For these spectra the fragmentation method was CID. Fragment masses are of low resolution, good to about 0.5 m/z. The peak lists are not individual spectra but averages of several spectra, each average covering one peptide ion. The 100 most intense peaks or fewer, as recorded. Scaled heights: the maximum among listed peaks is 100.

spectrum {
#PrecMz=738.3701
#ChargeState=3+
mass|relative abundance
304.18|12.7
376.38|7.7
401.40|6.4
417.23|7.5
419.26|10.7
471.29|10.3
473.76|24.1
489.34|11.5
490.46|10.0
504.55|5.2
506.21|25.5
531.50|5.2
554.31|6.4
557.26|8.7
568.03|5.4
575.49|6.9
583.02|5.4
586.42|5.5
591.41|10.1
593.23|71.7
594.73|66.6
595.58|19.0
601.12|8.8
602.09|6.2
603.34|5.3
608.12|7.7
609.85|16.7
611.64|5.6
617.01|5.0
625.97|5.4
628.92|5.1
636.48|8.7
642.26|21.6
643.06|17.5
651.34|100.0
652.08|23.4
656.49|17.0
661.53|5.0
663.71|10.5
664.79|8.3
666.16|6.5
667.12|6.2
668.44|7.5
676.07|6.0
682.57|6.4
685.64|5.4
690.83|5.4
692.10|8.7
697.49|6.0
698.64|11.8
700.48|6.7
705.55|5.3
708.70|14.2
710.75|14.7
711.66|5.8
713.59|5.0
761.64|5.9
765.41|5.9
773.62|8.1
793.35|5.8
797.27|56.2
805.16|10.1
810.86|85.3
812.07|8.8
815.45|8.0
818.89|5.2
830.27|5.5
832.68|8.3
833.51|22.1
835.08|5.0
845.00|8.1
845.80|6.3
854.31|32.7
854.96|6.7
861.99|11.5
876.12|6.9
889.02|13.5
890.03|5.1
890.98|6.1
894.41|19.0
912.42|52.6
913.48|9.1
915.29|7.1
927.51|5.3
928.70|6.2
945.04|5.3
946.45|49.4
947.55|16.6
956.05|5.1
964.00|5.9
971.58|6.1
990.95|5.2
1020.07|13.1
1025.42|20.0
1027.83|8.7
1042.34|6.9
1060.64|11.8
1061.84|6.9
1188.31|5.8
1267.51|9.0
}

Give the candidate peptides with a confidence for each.
#1 (+229.16)-TM(+15.99)LELLNQLDGFSSDER (99%)

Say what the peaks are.
  304.18 y2
  419.26 y3
  506.21 y4
  591.41 b3
  593.23 y5
  594.73 b8²⁺
  651.34 b9²⁺
  690.83 y12²⁺
  797.27 y7
  810.86 b12²⁺
  815.45 b5-H2O
  833.51 b5
  854.31 b13²⁺
  889.02 b14-H2O²⁺
  912.42 y8
  913.48 y8 isotope
  946.45 b6 or b15-H2O²⁺
  1020.07 b16²⁺
  1025.42 y9
  1060.64 b7
  1061.84 b7 isotope
  1267.51 y11

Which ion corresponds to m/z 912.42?
m/z 912.42 represents y8, namely the last 8 residues (DGFSSDER), charge 1+.

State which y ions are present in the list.
y2, y3, y4, y5, y7, y8, y9, y11 and y12.

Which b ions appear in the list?
b3, b5, b7, b8, b9, b12, b13 and b16.